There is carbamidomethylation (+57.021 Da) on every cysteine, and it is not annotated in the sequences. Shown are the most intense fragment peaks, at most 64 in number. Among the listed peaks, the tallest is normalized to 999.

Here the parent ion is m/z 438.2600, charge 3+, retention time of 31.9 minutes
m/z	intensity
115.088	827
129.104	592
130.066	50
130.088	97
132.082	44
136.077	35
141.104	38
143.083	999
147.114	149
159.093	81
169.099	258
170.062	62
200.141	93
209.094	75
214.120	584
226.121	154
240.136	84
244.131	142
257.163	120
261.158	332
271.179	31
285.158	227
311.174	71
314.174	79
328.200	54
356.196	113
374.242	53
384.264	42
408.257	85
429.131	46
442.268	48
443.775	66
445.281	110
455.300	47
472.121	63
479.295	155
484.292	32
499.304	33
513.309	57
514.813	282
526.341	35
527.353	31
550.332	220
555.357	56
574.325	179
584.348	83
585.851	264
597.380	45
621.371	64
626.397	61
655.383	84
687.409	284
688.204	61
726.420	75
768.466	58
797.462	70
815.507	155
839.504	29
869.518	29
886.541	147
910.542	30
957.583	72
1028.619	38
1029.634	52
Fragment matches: 815.507 y7, 408.257 y7++, 886.541 y8 +A, 443.775 y8++, 957.583 y9 +A, 479.295 y9++, 1028.619 y10 +A, 514.813 y10++, 550.332 y11++ +A, 585.851 y12++ +A, 621.371 y13++ +A, 143.083 b2 +AA, 214.120 b3 +A, 285.158 b4 +A, 356.196 b5 +A, 869.518 y8-NH3, 115.088 a2, 257.163 a4, 328.200 a5
Peptide candidates:
#1 AAAAAAAAAVSRRR, 0.99
PTMs: none
Molecular formula: C53H97N23O16
Precursor mass error: +7.5 ppm
Backbone bonds with an ion: 7 of 13
Observed mass: 1311.758 Da

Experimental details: Sample source (organism): Homo sapiens. The peptides come from proteins digested with trypsin. Dissociation method: HCD.